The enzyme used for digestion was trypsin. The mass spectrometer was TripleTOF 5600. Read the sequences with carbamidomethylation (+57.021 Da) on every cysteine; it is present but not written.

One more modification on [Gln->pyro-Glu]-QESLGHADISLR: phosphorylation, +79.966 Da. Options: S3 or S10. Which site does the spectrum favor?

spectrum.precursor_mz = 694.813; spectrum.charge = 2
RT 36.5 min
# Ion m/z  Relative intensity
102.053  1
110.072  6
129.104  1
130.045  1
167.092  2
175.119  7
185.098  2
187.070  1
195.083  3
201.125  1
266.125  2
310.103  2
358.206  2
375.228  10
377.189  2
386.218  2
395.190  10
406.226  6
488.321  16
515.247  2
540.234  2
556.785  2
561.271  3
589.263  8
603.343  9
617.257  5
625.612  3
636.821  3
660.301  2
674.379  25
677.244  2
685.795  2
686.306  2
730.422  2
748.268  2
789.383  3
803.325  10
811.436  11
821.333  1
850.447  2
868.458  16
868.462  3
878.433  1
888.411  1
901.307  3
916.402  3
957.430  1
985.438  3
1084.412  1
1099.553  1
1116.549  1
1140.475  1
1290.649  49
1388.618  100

The location is S3: [Gln->pyro-Glu]-QES[Phospho]LGHADISLR. A modification at S3 accounts for y4 at 488.321, y6 at 674.379 and y7 at 811.436, whereas one at S10 does not.

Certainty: high, 99%
Ion assignments: imm(H) (110.07), y1 (175.12), int(GHA) (266.13), b3-98 (310.10), y3-17 (358.21), y3 (375.23), y7^2 (406.23), y4 (488.32), y5 (603.34), b6-98 (617.26), y6 (674.38), precursor-18^2 (685.80), precursor-17^2 (686.31), b8-98 (803.33), y7 (811.44), y8-18 (850.45), y8 (868.46), b8 (901.31), b9-98 (916.40), b10-17 (1084.41), b11-98 (1116.55), precursor (1388.62)